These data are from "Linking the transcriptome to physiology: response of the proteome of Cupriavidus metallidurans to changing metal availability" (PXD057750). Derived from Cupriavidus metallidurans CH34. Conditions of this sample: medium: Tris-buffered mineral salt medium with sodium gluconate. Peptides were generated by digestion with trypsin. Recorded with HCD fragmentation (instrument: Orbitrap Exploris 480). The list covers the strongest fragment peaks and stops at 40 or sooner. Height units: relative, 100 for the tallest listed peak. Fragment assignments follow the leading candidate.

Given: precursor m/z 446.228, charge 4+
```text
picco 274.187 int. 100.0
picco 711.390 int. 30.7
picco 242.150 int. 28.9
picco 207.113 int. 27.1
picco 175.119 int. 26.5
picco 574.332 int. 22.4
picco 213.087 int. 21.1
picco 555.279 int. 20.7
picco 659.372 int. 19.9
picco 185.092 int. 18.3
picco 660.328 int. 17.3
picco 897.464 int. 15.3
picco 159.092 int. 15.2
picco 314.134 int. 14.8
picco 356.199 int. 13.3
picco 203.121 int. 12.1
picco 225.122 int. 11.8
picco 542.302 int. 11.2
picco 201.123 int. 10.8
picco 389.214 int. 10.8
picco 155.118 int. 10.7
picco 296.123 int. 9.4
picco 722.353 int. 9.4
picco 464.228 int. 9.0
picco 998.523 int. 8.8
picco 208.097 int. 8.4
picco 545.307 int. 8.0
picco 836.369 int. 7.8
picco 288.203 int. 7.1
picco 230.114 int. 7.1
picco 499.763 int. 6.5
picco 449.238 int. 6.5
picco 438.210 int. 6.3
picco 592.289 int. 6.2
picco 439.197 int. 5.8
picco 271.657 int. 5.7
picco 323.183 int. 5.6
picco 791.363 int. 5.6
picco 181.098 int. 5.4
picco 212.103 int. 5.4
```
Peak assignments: y1 (175.119) | y2 (274.187) | y3 (389.214) | y4 (574.332) | y5 (711.390) | y5^2 (356.199) | y6 (897.464) | y6^2 (449.238) | y7 (998.523) | y7^2 (499.763) | y11^2 (722.353) | b2 (242.150) | b5 (555.279) | b2-NH3 (225.122) | int. PD-CO (185.092) | int. TQ-H2O (212.103) | int. PD (213.087) | int. TQ (230.114) | int. PDT-H2O (296.123) | int. PDT (314.134) | int. HK[Carbamidomethyl] (323.183) | int. HK[Carbamidomethyl]D (438.210) | immonium W (159.092)
Sequences that fit:
1) IQPDTTQTWHK[Carbamidomethyl]DVR (prob. 90%)
Mods: carbamidomethylation on K11
Formula: C77H120N24O25
Theoretical neutral mass: 1780.8856 Da
Bonds covered: 10 of 13
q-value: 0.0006
Measured neutral mass: 1780.883 Da